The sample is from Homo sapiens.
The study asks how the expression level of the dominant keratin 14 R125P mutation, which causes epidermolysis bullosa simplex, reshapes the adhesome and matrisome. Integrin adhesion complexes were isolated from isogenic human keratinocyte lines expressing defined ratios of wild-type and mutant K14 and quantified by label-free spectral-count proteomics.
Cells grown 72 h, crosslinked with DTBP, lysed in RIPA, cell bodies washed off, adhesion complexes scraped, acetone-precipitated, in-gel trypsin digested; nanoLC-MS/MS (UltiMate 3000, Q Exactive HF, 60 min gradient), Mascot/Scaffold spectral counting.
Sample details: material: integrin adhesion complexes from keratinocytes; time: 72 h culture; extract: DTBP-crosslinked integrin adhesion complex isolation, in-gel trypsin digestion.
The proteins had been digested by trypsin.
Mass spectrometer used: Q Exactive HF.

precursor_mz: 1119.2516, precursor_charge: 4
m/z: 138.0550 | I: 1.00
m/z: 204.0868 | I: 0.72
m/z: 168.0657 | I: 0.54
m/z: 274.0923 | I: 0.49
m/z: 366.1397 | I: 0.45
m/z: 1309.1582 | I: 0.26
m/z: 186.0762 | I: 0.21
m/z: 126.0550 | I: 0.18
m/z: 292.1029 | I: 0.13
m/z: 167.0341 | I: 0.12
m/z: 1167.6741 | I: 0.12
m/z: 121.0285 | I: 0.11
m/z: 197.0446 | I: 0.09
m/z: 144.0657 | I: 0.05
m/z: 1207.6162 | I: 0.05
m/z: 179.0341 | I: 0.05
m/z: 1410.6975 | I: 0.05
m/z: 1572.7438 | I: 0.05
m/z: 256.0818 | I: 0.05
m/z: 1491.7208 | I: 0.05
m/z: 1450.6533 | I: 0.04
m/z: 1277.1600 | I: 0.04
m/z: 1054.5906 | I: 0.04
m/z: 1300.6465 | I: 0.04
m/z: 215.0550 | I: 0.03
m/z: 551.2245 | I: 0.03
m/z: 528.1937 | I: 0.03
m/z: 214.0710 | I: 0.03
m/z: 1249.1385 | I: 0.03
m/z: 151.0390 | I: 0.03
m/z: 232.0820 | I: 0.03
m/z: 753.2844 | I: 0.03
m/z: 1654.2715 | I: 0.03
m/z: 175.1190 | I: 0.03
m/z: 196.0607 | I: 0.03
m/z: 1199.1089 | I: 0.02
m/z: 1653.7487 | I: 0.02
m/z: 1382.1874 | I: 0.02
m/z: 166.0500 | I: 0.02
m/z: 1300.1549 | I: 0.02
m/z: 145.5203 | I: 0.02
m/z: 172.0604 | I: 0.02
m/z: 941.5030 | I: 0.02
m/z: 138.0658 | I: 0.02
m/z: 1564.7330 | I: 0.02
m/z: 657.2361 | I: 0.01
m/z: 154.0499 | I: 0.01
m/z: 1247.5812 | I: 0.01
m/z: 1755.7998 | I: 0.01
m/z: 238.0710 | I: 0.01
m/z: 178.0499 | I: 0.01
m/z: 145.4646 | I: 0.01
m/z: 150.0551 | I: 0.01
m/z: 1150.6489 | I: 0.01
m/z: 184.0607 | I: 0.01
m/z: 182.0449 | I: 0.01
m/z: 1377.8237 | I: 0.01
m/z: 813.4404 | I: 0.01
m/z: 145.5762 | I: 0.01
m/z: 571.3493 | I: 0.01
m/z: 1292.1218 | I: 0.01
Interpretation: KIESINQQLLPLGN(+2059.73)ISDNM(+15.99)DR (prob. 0.90)
Monoisotopic mass: 4472.9621 Da
Intensity explained: 79%
Bonds covered: 10 of 20
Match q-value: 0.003
From protein: Laminin subunit alpha-3 (LAMA3, Q16787)
Taxon: Homo sapiens
Measured neutral mass: 4472.977 Da
Order not fixed by the main ion series: K1-I5, N6-Q7, P11-L12, G13-I15, S16-D17, N18-M19
Fragment annotation:
138.0550,oxonium HexNAc fragment
144.0657,oxonium HexNAc fragment
145.5762,y(2)(2+)
168.0657,oxonium HexNAc-2H2O
175.1190,y(1)
186.0762,oxonium HexNAc-H2O
204.0868,oxonium HexNAc
274.0923,oxonium NeuAc-H2O
292.1029,oxonium NeuAc
366.1397,oxonium HexHexNAc
528.1937,oxonium Hex2HexNAc
551.2245,y(4)
571.3493,b(5)
657.2361,oxonium HexHexNAcNeuAc
753.2844,y(6)
813.4404,b(7)
941.5030,b(8)
1054.5906,b(9)
1150.6489,b(10)-17
1167.6741,b(10)
1207.6162,Y0(2+)
1247.5812,y(11)
1309.1582,Y1(2+)
1377.8237,b(12)
1382.1874,Y1+Fuc(2+)
1410.6975,Y2(2+)
1491.7208,Y3(2+)
1572.7438,Y4(2+)